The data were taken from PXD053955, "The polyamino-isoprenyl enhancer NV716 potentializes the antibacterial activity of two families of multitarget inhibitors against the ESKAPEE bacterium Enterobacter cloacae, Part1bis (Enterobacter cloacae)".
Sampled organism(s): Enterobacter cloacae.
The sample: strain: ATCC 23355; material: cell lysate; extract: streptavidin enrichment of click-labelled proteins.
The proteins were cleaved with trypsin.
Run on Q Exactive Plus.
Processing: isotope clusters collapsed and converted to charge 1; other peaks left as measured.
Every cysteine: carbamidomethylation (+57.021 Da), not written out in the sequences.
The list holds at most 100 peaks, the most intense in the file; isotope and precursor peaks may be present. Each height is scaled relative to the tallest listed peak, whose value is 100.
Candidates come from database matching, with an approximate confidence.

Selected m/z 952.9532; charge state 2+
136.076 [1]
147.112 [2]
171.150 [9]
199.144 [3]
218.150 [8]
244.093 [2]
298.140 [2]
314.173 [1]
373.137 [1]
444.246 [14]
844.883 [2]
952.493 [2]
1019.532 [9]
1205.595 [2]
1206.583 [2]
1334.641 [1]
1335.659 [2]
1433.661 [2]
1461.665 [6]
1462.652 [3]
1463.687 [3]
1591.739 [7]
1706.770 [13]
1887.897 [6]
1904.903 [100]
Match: VVDQEEADGRFNTPEAK
Match confidence: very high, 99%
Competing matches: none close
Formula: C80H125N23O31
Calculated monoisotopic mass: 1903.8912 Da
Peaks accounted for: 147.112: y1, 218.150: y2, 444.246: y4, 1019.532: y9, 1205.595: y11, 1334.641: y12, 1463.687: y13, 1591.739: y14, 1706.770: y15, 199.144: b2, 314.173: b3, 1461.665: b13, 844.883: y15-H2O 2+, 171.150: a2, 1433.661: a13, 1904.903: parent, 244.093: int(DQ), 298.140: int(PEA), 373.137: int(DQE), 1206.583: y11 isotope, 1335.659: y12 isotope, 1462.652: b13 isotope